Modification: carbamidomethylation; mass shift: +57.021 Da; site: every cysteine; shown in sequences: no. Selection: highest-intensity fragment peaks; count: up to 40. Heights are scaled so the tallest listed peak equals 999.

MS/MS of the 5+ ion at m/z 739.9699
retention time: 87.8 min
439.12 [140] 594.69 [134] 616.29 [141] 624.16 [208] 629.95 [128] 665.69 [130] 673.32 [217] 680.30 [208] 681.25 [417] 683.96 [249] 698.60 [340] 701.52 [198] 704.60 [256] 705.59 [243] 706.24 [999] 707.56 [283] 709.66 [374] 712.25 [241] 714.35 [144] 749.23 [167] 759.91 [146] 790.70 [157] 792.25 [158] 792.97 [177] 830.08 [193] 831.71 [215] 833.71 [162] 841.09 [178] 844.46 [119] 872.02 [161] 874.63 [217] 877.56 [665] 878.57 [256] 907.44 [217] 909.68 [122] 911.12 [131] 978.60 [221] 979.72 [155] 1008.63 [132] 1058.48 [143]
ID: unidentified
Neutral mass: 3694.813 Da

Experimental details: The material is from Gallus gallus. The sample: strain: Lohmann Tradition laying hens; material: egg vitelline membrane; time: 28 days storage; treatment: storage at 20 °C. Proteolysis was carried out with trypsin. The experiment used LTQ Orbitrap Velos as its mass spectrometer. Fragments were measured at unit resolution, so match them within 0.5 m/z.